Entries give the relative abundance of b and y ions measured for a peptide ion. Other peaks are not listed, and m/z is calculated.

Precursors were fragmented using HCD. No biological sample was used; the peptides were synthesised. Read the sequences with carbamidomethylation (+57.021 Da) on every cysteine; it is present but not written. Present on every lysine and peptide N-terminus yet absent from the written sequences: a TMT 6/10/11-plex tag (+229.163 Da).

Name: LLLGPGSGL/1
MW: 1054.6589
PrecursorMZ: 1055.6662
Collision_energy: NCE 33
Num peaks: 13
276.155 10 y3
343.254 519 b1
430.230 220 y5
456.338 999 b2
487.251 190 y6
569.422 899 b3
600.335 60 y7
626.444 599 b4
713.419 40 y8
723.497 10 b5
780.518 90 b6
867.550 130 b7
924.572 60 b8

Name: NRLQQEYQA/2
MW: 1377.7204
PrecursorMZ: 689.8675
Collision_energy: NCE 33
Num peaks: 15
218.114 150 y2
344.213 40 b1
371.232 60 b4 2+
381.177 70 y3
435.261 100 b5 2+
499.783 669 b6 2+
581.314 509 b7 2+
613.398 40 b3
638.278 10 y5
645.344 999 b8 2+
741.457 50 b4
869.515 40 b5
998.558 110 b6
1035.522 10 y8
1161.621 100 b7

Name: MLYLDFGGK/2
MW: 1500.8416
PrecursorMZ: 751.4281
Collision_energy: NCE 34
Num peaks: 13
361.211 559 b1
376.276 100 y1
433.297 100 y2
474.295 480 b2
490.319 230 y3
637.387 999 y4
750.442 210 b4
752.414 480 y5
865.469 699 b5
1012.538 50 b6
1028.561 240 y7
1069.559 30 b7
1141.646 140 y8